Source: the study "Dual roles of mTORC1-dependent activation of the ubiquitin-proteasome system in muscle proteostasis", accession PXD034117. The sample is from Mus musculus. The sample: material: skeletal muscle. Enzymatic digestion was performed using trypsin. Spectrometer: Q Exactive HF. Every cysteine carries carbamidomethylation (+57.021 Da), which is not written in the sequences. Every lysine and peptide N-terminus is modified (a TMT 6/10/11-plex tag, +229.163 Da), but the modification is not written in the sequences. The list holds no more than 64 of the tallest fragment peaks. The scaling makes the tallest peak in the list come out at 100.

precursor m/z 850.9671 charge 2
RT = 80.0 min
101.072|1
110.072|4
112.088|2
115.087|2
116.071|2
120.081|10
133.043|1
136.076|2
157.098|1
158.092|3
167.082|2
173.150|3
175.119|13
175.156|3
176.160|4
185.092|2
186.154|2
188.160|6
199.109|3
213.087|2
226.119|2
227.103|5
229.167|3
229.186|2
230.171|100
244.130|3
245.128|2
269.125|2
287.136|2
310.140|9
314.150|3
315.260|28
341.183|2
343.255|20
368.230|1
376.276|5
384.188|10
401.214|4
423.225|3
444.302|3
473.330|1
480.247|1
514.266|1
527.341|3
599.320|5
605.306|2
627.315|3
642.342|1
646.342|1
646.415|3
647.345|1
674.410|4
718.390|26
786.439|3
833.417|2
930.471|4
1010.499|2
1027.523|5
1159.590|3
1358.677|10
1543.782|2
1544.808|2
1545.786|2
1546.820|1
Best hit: IPSFPPDLGFPER, high, 99%
PTMs: only the fixed ones
Error: +3.5 ppm
Intensity explained: 79%
Backbone bonds with an ion: 9 of 12
From protein: NADH dehydrogenase [ubiquinone] 1 beta subcomplex subunit 7 (Ndufb7, Q9CR61)
Protein positions: 22-34
Protein's organism: Mus musculus
Precursor neutral mass: 1699.920 Da
Marked peaks:
mz,ion
175.119,y(1)
401.214,y(3)
605.306,y(5)
718.390,y(6)
833.417,y(7)
930.471,y(8)
1027.523,y(9)
514.266,y(9)²⁺
1358.677,y(12)
343.255,b(1)
527.341,b(3)
674.410,b(4)
158.092,y(1)-NH3
287.136,y(2)-NH3
384.188,y(3)-NH3
1010.499,y(9)-NH3
315.260,a(1)
646.415,a(4)
157.098,internal-PS-CO
167.082,internal-PS-H2O
185.092,internal-PS
199.109,internal-PE-CO
213.087,internal-PD
227.103,internal-PE
245.128,internal-FP
310.140,internal-PPD
423.225,internal-PPDL
480.247,internal-PPDLG
627.315,internal-PPDLGF
112.088,immonium R-NH3
120.081,immonium F
230.171,whole tag